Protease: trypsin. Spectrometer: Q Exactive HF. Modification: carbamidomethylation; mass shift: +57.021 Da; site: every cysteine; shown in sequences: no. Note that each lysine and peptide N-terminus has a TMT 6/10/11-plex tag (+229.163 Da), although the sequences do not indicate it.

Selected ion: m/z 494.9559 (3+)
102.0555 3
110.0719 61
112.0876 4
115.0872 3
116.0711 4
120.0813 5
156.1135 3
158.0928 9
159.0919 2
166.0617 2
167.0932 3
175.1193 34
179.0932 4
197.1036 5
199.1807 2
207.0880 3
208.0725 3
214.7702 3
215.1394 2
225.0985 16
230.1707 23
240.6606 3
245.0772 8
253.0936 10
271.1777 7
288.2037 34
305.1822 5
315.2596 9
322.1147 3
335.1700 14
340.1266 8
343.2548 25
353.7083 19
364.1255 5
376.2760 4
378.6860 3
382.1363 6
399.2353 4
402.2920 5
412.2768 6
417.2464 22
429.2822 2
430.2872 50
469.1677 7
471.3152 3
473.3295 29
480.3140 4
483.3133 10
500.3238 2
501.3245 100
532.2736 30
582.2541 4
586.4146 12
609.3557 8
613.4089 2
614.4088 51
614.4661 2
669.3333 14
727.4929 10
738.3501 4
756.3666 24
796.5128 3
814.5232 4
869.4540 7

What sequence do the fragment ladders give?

Precursor m/z 494.9559, charge 3+, neutral mass 1481.846 Da.

Take water plus a proton (19.018) as the start and read the y series from the C-terminus:
y1 175.1193: +156.1015 = R
y2 288.2037: +113.0844 = L/I
y3 417.2464: +129.0427 = E
y4 532.2736: +115.0272 = D
y5 669.3333: +137.0597 = H
y6 756.3666: +87.0333 = S
y7 869.4540: +113.0874 = L/I
From the last y ion up to MH+: 613.40 = an unread stretch

Reading the b ions from the N-terminus, with a proton (1.007) as the start:
b1 343.2548: +342.2475 = L/I with the terminal +229.16
b2 430.2872: +87.0324 = S
b3 501.3245: +71.0373 = A
b4 614.4088: +113.0843 = L/I
b5 727.4929: +113.0841 = L/I
b6 814.5232: +87.0303 = S

LSALLSHDELR matches; calculated mass 1481.840 Da. The ladders do not distinguish L from I.

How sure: firm, 99%
Marked peaks:
mz,ion
102.0555,immonium E
110.0719,immonium H
112.0876,immonium R-NH3
158.0928,y1-NH3+
175.1193,y1+
197.1036,internal SH-CO
207.0880,internal SH-H2O
225.0985,internal SH
230.1707,tag ion
245.0772,internal DE
253.0936,internal HD
271.1777,y2-NH3+
288.2037,y2+
315.2596,a1+
322.1147,internal SHD-H2O
335.1700,y5++
340.1266,internal SHD
343.2548,b1+
364.1255,internal HDE-H2O
378.6860,y6++
382.1363,internal HDE
399.2353,y3-H2O+
402.2920,a2+
412.2768,b2-H2O+
417.2464,y3+
430.2872,b2+
469.1677,internal SHDE
473.3295,a3+
483.3133,b3-H2O+
501.3245,b3+
532.2736,y4+
586.4146,a4+
614.4088,b4+
669.3333,y5+
727.4929,b5+
738.3501,y6-H2O+
756.3666,y6+
796.5128,b6-H2O+
814.5232,b6+
869.4540,y7+